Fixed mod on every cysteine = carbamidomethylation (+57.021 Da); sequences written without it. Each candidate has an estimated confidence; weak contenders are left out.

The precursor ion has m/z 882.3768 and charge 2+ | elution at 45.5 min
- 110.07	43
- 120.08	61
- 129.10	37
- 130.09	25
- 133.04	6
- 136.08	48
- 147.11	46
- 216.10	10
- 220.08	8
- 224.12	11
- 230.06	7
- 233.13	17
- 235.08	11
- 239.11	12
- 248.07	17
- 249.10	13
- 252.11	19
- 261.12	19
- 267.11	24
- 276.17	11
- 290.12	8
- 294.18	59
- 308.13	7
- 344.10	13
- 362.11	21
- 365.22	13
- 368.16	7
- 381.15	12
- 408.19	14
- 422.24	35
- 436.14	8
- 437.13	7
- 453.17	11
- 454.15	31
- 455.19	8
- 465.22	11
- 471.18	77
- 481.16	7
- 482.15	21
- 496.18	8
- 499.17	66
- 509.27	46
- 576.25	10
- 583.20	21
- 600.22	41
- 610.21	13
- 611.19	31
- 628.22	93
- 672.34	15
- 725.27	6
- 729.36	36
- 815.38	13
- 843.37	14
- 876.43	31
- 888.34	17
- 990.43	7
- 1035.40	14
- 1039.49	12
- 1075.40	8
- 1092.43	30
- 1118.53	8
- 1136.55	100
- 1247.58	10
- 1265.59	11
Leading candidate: CSNHEPYFGYSGAFK
Conf.: almost certain
PTMs: only the fixed ones
Calculated monoisotopic mass: 1762.7410 Da
Precursor mass error: -1.1 ppm
Explained intensity: 90%
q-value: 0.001
Neutral mass: 1762.739 Da
Ion assignments:
- 110.07	43 [imm. H]
- 120.08	61 [imm. F]
- 129.10	37 [y1-H2O]
- 130.09	25 [y1-NH3]
- 133.04	6 [a1]
- 136.08	48 [imm. Y]
- 147.11	46 [y1]
- 216.10	10 [internal-SGA]
- 220.08	8 [a2]
- 224.12	11 [internal-NH-CO]
- 230.06	7 [b2-H2O]
- 233.13	17 [internal-PY-CO]
- 235.08	11 [?]
- 239.11	12 [internal-HE-CO]
- 248.07	17 [b2]
- 249.10	13 [internal-HE-H2O]
- 252.11	19 [internal-NH]
- 261.12	19 [internal-PY]
- 267.11	24 [internal-HE]
- 276.17	11 [y2-H2O]
- 290.12	8 [internal-GYS-H2O]
- 294.18	59 [y2]
- 308.13	7 [internal-GYS]
- 344.10	13 [b3-H2O]
- 362.11	21 [b3]
- 365.22	13 [y3]
- 368.16	7 [internal-YFG]
- 381.15	12 [internal-NHE]
- 408.19	14 [internal-PYF]
- 422.24	35 [y4]
- 436.14	8 [?]
- 437.13	7 [?]
- 453.17	11 [?]
- 454.15	31 [?]
- 455.19	8 [?]
- 465.22	11 [internal-PYFG]
- 471.18	77 [a4]
- 481.16	7 [b4-H2O]
- 482.15	21 [b4-NH3]
- 496.18	8 [?]
- 499.17	66 [b4]
- 509.27	46 [y5]
- 576.25	10 [?]
- 583.20	21 [?]
- 600.22	41 [a5]
- 610.21	13 [b5-H2O]
- 611.19	31 [b5-NH3]
- 628.22	93 [b5]
- 672.34	15 [y6]
- 725.27	6 [b6]
- 729.36	36 [y7]
- 815.38	13 [?]
- 843.37	14 [?]
- 876.43	31 [y8]
- 888.34	17 [b7]
- 990.43	7 [?]
- 1035.40	14 [b8]
- 1039.49	12 [y9]
- 1075.40	8 [b9-NH3]
- 1092.43	30 [b9]
- 1118.53	8 [y10-H2O]
- 1136.55	100 [y10]
- 1247.58	10 [y11-H2O]
- 1265.59	11 [y11]

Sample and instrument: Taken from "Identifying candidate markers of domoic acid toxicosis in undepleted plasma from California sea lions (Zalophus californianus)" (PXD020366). Sample from Zalophus californianus. Sample details: material: plasma, undepleted. Proteins were proteolysed with trypsin. Instrument | Orbitrap Fusion Lumos.